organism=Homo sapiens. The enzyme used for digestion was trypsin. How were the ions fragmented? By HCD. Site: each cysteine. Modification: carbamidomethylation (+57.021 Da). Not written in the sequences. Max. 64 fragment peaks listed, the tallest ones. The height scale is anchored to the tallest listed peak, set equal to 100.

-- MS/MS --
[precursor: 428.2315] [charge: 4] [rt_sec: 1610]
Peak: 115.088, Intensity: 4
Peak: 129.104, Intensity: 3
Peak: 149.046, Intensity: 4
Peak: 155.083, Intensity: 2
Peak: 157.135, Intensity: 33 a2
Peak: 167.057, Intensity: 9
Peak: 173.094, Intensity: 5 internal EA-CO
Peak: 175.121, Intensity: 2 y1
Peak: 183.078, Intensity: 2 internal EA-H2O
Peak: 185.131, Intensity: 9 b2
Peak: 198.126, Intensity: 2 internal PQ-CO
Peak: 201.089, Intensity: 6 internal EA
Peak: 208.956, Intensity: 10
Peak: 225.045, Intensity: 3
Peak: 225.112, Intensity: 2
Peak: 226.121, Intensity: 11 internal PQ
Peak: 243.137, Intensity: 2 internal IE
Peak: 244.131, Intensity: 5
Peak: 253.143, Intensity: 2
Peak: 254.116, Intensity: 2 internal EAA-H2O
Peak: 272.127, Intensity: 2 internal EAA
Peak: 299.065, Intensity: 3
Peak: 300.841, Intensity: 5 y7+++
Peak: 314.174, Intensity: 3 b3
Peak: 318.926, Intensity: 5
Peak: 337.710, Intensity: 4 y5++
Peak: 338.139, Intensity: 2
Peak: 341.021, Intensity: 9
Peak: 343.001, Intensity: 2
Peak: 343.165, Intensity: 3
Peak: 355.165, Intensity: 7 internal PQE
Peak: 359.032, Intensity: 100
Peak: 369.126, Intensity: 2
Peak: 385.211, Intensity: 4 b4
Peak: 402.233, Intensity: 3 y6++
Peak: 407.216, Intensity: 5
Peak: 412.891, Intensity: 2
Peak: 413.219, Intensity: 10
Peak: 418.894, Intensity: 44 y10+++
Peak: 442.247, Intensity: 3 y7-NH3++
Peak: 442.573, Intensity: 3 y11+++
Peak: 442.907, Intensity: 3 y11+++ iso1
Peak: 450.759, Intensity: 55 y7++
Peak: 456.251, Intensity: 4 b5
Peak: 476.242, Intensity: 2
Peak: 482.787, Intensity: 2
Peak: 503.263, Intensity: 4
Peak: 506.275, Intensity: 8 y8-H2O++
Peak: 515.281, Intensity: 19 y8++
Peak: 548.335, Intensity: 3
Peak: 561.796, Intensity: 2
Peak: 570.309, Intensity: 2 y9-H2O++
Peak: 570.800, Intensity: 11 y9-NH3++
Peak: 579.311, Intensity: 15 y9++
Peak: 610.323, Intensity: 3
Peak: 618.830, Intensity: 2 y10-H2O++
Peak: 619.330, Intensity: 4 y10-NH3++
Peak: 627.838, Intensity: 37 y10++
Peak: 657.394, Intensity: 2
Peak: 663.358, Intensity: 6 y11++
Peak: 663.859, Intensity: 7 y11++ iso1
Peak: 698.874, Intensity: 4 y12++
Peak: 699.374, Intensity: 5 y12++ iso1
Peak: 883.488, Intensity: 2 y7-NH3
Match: AIEAAPQEPEQKRSR
Conf.: very high, 99%
Modifications: none | Calculated monoisotopic mass: 1708.8856 Da | Precursor mass error: +6.6 ppm | Cleavages seen: 10 of 14 | Source protein: FLYWCH family member 2 (FLYWCH2, Q96CP2) | Position in protein: 90-104 | Organism: Homo sapiens | Order not shown by the fragments: A1-I2, Q11-S14